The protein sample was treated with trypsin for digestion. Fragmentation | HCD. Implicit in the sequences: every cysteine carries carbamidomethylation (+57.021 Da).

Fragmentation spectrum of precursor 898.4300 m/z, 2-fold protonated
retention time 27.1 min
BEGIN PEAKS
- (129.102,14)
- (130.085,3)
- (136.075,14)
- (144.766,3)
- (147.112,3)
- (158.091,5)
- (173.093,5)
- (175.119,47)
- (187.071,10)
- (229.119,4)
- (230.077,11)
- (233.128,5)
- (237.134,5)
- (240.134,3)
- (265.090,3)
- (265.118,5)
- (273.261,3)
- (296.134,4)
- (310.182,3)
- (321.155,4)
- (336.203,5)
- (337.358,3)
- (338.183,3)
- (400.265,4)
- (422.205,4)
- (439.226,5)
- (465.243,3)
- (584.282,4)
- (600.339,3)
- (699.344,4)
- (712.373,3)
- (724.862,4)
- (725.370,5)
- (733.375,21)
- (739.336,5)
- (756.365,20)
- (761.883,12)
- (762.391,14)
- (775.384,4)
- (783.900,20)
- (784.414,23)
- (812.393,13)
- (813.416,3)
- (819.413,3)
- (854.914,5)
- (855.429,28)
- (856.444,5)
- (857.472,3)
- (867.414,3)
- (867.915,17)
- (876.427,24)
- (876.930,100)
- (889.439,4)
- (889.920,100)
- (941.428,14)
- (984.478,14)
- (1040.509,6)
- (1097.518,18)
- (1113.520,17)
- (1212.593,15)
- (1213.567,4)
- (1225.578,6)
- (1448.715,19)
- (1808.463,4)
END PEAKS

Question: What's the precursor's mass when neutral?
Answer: 1794.845 Da, where the mass equals 2 times (m/z − 1.00728).

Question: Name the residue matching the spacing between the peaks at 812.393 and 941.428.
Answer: A gap of 129.035 fits glutamate (E), residue mass 129.043.

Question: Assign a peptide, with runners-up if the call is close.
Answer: [+43.0058]-GETPRVEEVGPYTYR, 90%

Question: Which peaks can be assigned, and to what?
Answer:
ion	m/z
y1	175.119
y2	338.183
y3	439.226
y5	699.344
y6	756.365
y7	855.429
y8	984.478
y9	1113.520
y10	1212.593
y12++	733.375
y13++	783.900
b2	230.077
b5	584.282
b7	812.393
b8	941.428
b9	1040.509
b10	1097.518
y1-NH3	158.091
y2-NH3	321.155
y3-NH3	422.205
y6-NH3	739.336
y12-NH3	1448.715
y12-NH3++	724.862
y13-NH3++	775.384
prec-H2O++	889.439
prec-NH3++	889.920
internal VE	229.119
internal YT	265.118
imm Y	136.075
y12-NH3++ M+1	725.370